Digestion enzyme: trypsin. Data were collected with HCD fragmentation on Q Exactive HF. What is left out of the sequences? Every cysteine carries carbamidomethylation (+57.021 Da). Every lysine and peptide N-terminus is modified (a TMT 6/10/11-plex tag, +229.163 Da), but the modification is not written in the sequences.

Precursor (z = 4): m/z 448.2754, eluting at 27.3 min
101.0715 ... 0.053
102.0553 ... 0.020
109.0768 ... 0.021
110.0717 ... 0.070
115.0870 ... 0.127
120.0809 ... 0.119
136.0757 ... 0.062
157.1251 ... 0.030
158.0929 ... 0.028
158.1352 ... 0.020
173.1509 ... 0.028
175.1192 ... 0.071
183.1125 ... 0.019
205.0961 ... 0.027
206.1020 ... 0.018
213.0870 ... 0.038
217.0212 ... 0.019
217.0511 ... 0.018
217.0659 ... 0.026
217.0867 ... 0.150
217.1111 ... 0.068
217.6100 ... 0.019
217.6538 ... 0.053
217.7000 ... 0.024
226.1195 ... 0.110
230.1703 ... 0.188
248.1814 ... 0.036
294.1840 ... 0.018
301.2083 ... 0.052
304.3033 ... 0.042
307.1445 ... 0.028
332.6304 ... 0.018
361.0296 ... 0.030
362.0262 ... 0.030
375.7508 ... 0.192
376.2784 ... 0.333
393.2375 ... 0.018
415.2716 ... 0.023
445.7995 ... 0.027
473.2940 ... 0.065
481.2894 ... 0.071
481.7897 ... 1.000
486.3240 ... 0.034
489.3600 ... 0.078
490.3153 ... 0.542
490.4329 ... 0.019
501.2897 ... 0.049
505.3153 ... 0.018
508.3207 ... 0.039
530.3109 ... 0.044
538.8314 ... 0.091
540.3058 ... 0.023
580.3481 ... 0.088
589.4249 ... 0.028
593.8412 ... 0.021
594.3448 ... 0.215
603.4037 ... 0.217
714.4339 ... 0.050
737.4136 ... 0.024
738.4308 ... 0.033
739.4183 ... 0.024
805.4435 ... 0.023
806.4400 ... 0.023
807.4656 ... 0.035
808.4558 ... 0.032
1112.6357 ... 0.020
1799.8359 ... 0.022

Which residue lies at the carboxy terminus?
The residue is lysine (K).

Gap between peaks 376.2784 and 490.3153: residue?
Here the gap is 114.0369, a match for asparagine (N) with its residue mass of 114.0429.

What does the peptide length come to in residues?
9 amino acid residues.

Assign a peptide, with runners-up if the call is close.
#1 YKPDPQINK - 99%

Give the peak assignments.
[(376.28, "y1"), (490.32, "y2"), (603.40, "y3"), (393.24, "b1"), (375.75, "b2++"), (481.79, "b4++"), (530.31, "b5++"), (594.34, "b6++"), (473.29, "y2-NH3"), (714.43, "y4-NH3"), (415.27, "b3-H2O++"), (213.09, "internal PD"), (226.12, "internal PQ"), (101.07, "Imm-Q"), (136.08, "Imm-Y"), (230.17, "cleaved tag")]

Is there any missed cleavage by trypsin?
None.

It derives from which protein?
Phosphatidylinositol-3-phosphatase SAC1 (Sacm1l, Q9ES21), residues 272 to 280.